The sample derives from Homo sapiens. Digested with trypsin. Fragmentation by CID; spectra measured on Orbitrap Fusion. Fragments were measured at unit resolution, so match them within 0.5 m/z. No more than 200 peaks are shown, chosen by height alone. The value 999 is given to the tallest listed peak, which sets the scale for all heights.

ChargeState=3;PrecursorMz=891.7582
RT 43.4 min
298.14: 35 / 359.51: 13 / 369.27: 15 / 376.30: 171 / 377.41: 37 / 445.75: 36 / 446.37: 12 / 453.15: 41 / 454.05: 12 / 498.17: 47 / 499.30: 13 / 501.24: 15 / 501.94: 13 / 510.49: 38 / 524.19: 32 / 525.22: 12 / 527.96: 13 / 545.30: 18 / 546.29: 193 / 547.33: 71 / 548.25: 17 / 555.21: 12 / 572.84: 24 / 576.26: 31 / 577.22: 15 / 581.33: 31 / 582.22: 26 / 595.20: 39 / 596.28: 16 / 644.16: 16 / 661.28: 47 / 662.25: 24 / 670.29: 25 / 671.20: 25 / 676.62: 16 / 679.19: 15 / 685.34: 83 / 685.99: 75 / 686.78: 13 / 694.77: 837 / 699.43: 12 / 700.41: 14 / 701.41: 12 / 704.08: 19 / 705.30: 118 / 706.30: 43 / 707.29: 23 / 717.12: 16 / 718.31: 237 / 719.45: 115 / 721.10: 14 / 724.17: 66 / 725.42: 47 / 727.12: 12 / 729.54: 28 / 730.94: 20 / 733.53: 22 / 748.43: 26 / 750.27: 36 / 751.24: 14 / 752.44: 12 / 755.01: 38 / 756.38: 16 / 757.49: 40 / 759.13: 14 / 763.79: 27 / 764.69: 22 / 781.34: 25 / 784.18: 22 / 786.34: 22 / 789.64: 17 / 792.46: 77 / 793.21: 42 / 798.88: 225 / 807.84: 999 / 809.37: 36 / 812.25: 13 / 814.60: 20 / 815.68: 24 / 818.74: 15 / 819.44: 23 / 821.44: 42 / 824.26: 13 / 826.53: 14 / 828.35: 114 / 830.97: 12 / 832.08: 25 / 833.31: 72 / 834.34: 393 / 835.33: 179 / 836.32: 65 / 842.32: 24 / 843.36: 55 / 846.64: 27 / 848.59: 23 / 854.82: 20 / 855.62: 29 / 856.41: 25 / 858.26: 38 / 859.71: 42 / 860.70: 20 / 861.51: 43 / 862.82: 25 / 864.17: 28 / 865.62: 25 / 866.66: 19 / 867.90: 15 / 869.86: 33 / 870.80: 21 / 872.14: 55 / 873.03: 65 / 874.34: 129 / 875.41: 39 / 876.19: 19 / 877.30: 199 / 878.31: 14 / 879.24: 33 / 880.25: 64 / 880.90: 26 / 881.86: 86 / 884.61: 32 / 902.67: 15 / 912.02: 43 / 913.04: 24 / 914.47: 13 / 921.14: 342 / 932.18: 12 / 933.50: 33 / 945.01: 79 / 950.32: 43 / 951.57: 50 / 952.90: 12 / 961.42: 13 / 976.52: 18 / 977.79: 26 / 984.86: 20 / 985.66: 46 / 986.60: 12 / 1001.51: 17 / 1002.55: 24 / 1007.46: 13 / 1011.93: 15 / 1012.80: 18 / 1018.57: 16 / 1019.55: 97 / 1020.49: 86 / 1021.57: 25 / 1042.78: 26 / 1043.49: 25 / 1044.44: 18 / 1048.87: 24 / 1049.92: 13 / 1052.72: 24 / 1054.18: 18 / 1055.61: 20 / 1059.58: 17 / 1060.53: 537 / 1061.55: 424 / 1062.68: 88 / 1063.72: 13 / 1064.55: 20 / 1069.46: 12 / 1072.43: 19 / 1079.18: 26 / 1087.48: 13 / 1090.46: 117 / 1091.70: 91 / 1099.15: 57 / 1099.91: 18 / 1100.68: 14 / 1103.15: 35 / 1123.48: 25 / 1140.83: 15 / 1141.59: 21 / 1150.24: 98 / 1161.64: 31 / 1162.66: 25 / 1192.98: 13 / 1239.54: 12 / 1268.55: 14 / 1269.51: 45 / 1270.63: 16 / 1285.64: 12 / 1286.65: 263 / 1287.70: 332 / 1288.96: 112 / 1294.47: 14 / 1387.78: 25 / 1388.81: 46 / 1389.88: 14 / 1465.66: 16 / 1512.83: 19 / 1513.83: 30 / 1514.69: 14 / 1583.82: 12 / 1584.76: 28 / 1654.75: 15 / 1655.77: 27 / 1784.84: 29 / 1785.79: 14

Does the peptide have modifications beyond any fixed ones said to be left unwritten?
Yes. Modification list: a TMT 6/10/11-plex tag on the N-terminus, carbamidomethylation on C2, acetylation on K19 and a TMT 6/10/11-plex tag on K20.

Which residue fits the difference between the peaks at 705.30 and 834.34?
Delta = 129.04; match: glutamate (E) (residue mass 129.04).

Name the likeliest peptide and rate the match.
1. (tmt)-SC(cam)VEEPEPEPEAAEGDGDK(ac)K(tmt) (prob. 99%)

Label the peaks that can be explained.
376.30 y1, 377.41 y1 isotope, 546.29 y2, 547.33 y2 isotope, 576.26 b3, 577.22 b3 isotope, 661.28 y3, 662.25 y3 isotope, 685.34 y11-H2O²⁺, 694.77 y11²⁺, 705.30 b4, 706.30 b4 isotope, 718.31 y4, 719.45 y4 isotope, 798.88 y13-NH3²⁺ or y13-H2O²⁺, 807.84 y13²⁺, 828.35 b13²⁺, 833.31 y5, 834.34 b5, 835.33 b5 isotope, 921.14 b15²⁺, 1019.55 y7, 1060.53 b7, 1061.55 b7 isotope, 1090.46 y8, 1099.15 y18²⁺, 1161.64 y9, 1162.66 y9 isotope, 1286.65 b9, 1387.78 y11